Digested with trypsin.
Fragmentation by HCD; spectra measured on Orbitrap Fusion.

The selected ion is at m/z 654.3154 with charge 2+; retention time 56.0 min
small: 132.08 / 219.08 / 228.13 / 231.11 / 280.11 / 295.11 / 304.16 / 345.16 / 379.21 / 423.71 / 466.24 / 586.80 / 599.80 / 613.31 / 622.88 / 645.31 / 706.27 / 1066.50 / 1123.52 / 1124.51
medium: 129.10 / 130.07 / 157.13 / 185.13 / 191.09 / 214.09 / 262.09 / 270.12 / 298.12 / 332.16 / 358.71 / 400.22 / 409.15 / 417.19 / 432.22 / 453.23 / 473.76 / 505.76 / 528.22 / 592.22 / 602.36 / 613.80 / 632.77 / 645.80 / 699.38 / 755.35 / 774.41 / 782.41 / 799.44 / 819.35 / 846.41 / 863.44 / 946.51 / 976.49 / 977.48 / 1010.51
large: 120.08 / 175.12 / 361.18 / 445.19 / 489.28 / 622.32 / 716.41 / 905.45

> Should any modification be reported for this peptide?
Yes. Mods: cyclisation to pyroglutamate on the N-terminus and oxidation on M4.

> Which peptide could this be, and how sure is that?
(-17.03)-QWFM(+15.99)NLKGER - secure

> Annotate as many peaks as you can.
120.08 immonium F, 175.12 y1, 228.13 internal NL, 262.09 internal M(+15.99)N, 270.12 a2, 280.11 b2-18, 295.11 internal FM(+15.99), 298.12 b2, 304.16 y2, 358.71 y6(2+), 361.18 y3, 400.22 y7-64(2+), 409.15 internal FM(+15.99)N, 417.19 a3, 423.71 y7-17(2+), 432.22 y7(2+), 445.19 b3, 473.76 y8-64(2+), 489.28 y4, 505.76 y8(2+), 528.22 b4-64, 592.22 b4, 602.36 y5, 622.32 p-64(2+), 645.31 p-18(2+), 645.80 p-17(2+), 699.38 y6-17, 706.27 b5, 716.41 y6, 755.35 b6-64, 799.44 y7-64, 819.35 b6, 846.41 y7-17, 863.44 y7, 946.51 y8-64, 1010.51 y8

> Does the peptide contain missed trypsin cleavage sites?
1, namely after K7.